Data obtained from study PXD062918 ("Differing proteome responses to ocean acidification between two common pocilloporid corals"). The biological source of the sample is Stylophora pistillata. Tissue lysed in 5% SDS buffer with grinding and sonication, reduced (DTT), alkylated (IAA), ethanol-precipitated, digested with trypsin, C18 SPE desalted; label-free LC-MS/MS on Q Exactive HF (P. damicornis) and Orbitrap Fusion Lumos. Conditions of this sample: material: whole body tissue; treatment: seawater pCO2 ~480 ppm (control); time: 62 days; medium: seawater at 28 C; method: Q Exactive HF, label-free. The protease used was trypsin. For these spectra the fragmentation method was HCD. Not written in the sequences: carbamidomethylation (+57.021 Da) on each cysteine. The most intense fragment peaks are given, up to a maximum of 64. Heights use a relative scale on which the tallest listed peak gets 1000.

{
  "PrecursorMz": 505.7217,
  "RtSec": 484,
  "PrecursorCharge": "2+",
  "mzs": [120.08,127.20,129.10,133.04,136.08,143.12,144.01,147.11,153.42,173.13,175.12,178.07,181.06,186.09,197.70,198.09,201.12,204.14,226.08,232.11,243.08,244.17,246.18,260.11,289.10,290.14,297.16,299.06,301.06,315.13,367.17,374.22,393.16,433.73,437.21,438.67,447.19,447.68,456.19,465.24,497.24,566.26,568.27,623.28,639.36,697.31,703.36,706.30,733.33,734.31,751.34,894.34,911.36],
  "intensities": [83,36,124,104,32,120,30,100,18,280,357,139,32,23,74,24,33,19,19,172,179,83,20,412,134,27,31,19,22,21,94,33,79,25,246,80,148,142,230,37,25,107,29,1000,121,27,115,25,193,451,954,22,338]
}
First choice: VCQGEFDR, probability 0.99
Mods: only the fixed ones; Calculated monoisotopic mass: 1009.4287 Da; Backbone bonds with an ion: 7 of 7; Protein match: Endophilin-B1 (SH3GLB1, A0A2B4SB56); Protein positions: 194-201; Protein's organism: Stylophora pistillata; Measured neutral mass: 1009.429 Da; Order not shown by the fragments: none
Explained peaks: 175.12: y1; 290.14: y2; 437.21: y3; 566.26: y4; 623.28: y5; 751.34: y6; 911.36: y7; 456.19: y7²⁺; 260.11: b2; 733.33: y6-H2O; 734.31: y6-NH3; 367.17: y6-H2O²⁺; 894.34: y7-NH3; 447.19: y7-H2O²⁺; 447.68: y7-NH3²⁺; 232.11: a2; 186.09: int QG; 289.10: int CQ; 315.13: int QGE; 120.08: imm F; 133.04: imm C(cam)